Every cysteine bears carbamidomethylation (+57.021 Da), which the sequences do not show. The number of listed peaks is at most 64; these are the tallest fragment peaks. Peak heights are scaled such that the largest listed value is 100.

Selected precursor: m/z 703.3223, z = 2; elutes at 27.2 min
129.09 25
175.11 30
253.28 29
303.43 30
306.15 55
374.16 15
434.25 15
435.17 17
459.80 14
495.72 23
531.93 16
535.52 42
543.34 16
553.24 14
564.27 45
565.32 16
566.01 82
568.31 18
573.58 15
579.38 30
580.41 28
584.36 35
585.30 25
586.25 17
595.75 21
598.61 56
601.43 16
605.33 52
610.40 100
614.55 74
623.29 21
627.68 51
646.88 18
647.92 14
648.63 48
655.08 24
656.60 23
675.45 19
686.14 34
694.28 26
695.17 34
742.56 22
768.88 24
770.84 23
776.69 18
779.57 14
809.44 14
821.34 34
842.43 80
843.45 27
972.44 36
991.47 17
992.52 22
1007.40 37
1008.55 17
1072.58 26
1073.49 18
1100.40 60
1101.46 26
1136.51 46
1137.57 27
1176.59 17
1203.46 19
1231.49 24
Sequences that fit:
  LREGEAADEEMR (confidence 0.50)
  IREGEAADEEMR (confidence 0.50)
Leucine and isoleucine cannot be told apart here.
Measured neutral mass: 1404.630 Da
Explained peaks (top candidate): y1 (175.11), y2 (306.15), y3 (435.17), y4 (564.27), y7 (821.34), y9 (1007.40), y10 (1136.51), y11²⁺ (646.88), b5 (585.30), b8 (842.43), b10 (1100.40), b11 (1231.49), b2-NH3 (253.28), b5-NH3 (568.31), precursor-H2O²⁺ (694.28), y4+i (565.32), b8+i (843.45), y9+i (1008.55), b10+i (1101.46), y10+i (1137.57)

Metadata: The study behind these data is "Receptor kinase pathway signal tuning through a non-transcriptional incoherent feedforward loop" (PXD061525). The sample derives from Arabidopsis thaliana. Experimental condition: treatment: CLE45 peptide; material: roots; dose: 20 nM; time: 3 h treatment; extract: anti-GFP immunoprecipitate, gel lane 15-250 kDa. enzyme=trypsin. Recorded on Orbitrap Fusion. The fragment scans are low resolution (about ±0.5 m/z).